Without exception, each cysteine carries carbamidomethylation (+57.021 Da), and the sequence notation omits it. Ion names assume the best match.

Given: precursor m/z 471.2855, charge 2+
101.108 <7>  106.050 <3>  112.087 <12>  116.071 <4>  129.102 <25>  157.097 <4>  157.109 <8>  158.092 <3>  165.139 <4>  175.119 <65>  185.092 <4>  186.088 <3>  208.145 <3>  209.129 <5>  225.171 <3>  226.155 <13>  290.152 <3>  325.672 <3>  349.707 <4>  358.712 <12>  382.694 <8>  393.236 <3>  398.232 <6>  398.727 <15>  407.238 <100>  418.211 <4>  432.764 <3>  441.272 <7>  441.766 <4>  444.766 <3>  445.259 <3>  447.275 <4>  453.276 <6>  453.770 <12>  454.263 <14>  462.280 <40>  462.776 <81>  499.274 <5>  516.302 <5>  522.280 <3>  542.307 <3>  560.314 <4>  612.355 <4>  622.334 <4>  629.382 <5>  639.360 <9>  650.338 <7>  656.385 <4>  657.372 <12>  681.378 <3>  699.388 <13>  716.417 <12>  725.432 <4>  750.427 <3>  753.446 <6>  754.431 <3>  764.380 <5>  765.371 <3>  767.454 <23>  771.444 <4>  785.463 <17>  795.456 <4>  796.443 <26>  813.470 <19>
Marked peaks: 101.108 a(1) | 112.087 imm R-NH3 | 157.097 int(PS-CO) | 157.109 y(1)-H2O | 158.092 y(1)-NH3 | 175.119 y(1) | 185.092 int(PS) | 186.088 int(AN) | 208.145 b(2)-H2O | 209.129 b(2)-NH3 | 226.155 b(2) | 349.707 y(6)-H2O 2+ | 358.712 y(6) 2+ | 398.232 y(7)-H2O 2+ | 398.727 y(7)-NH3 2+ | 407.238 y(7) 2+ | 445.259 y(3) | 462.280 prec-H2O 2+ | 462.776 prec-NH3 2+ | 499.274 y(4)-NH3 | 516.302 y(4) | 612.355 y(5)-NH3 | 629.382 y(5) | 639.360 int(PSLANR) | 699.388 y(6)-NH3 | 716.417 y(6) | 750.427 b(7)-NH3 | 767.454 b(7) | 795.456 y(7)-H2O | 796.443 y(7)-NH3 | 813.470 y(7)
Shortlist:
- KPSLANRR	secure, 99%
Theoretical neutral mass: 940.5566 Da | Bonds covered: 6 of 7 | Organism: Burkholderia thailandensis | Order not shown by the fragments: N6-R7

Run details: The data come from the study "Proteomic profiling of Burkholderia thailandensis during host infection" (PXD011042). The study's record names Homo sapiens and Burkholderia thailandensis. Sample conditions: extract: total lysate (input); fraction: gel band 10. The peptides result from digestion with trypsin. Measured on Q Exactive.